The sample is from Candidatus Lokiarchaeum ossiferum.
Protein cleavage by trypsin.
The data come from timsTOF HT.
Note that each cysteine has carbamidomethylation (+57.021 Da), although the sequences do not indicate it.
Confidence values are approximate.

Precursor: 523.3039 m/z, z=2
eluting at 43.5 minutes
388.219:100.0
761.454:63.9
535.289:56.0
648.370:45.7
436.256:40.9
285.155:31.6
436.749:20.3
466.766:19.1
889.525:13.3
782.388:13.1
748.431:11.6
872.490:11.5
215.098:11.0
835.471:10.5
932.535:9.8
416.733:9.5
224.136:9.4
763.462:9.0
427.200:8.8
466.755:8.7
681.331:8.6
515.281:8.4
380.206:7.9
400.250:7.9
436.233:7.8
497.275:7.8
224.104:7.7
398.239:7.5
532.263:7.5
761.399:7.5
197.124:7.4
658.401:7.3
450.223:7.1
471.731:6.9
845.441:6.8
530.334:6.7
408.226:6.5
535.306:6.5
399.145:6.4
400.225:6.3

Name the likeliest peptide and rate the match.
GVQILFPSGK
Est. probability: 0.99

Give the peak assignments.
388.219  y4
761.454  y7
535.289  y5
648.370  y6
436.256  y8-H2O 2+
285.155  b3
436.749  y8-NH3 2+
889.525  y8
872.490  y8-NH3
398.239  b4
658.401  b6

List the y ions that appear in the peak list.
y4, y5, y6, y7 and y8.

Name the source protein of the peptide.
Large ribosomal subunit protein uL2 (rpl2, A0ABY6HRV1), residues 136 to 145.

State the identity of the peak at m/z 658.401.
At m/z 658.401 the ion is b6, which denotes the first 6 residues (GVQILF), charge 1+.

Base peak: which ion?
What appears at m/z 388.219 is y4, namely the last 4 residues (PSGK), charge 1+.